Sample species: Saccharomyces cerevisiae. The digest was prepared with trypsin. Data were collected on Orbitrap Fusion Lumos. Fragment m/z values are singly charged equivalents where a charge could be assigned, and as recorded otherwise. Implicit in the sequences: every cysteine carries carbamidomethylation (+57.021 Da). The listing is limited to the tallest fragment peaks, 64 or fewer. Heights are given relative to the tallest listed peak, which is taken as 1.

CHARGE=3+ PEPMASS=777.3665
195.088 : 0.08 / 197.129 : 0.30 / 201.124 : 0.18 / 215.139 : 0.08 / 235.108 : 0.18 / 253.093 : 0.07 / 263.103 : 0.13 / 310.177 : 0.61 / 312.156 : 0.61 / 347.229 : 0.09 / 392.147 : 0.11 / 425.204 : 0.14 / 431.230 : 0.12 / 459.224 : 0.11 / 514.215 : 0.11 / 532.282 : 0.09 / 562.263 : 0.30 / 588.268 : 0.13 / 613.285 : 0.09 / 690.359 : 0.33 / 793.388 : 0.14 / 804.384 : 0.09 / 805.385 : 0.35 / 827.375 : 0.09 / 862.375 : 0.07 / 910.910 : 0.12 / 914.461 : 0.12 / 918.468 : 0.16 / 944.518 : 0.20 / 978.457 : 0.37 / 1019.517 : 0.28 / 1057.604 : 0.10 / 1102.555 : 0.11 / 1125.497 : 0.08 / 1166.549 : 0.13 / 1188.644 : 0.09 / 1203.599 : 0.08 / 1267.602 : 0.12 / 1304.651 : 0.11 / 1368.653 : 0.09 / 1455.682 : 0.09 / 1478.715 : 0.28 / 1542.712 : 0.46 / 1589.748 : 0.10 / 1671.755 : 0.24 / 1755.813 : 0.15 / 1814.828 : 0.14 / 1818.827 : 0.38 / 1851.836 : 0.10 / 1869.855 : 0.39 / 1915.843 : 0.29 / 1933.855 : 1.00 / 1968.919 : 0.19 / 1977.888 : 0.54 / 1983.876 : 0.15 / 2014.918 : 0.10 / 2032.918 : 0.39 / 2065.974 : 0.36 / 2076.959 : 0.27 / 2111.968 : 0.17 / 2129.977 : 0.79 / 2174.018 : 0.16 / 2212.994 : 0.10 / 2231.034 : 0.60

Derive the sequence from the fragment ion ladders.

Neutral precursor mass: 2329.078 Da, from m/z 777.3665 at charge 3+.

Start at 19.018 (water plus a proton) and follow the y series from the C-terminus:
y2 310.177: +291.159 = a gap that fits K + Y (order open)
y3 425.204: +115.027 = D
y4 562.263: +137.059 = H
y5 690.359: +128.096 = K
y6 805.385: +115.026 = D
y7 918.468: +113.083 = L/I
y8 1019.517: +101.049 = T
y9 1166.549: +147.032 = M(+15.99)
y10 1267.602: +101.053 = T
y11 1368.653: +101.051 = T
y12 1455.682: +87.029 = S
y13 1542.712: +87.030 = S
y14 1671.755: +129.043 = E
y15 1818.827: +147.072 = F
y16 1933.855: +115.028 = D
y17 2032.918: +99.063 = V
y18 2129.977: +97.059 = P
Whole peptide (MH+) minus the last y ion: 200.11 = a gap that fits L/I + S, or T + V (order open)

Together the steps give <200.11>PVDFESSTTM(+15.99)TLDKHD<291.159>, with each open stretch written as its mass. Read L as L or I.

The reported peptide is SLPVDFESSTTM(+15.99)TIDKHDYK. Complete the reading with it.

200.11 = SL (calculated 200.116)
291.159 = YK (calculated 291.158)
The whole peptide comes to 2329.078 Da, against 2329.078 measured.

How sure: near certain, 99%
Ion assignments:
mz,ion
310.18,y2
425.20,y3
562.26,y4
690.36,y5
805.39,y6
918.47,y7
1019.52,y8
1166.55,y9
1267.60,y10
1368.65,y11
1455.68,y12
1542.71,y13
1671.76,y14
1818.83,y15
1933.86,y16
2032.92,y17
2129.98,y18
201.12,b2
1102.56,y9-CH4SO
1203.60,y10-CH4SO
1304.65,y11-CH4SO
1478.72,y13-CH4SO
827.38,y14-H2O^2
1869.86,y16-CH4SO
1915.84,y16-H2O
1968.92,y17-CH4SO
2014.92,y17-H2O
2065.97,y18-CH4SO
2111.97,y18-H2O
197.13,int PV
215.14,int TI
235.11,int DF-CO
253.09,int HD
263.10,int DF
312.16,int PVD
392.15,int DFE
459.22,int PVDF
588.27,int PVDFE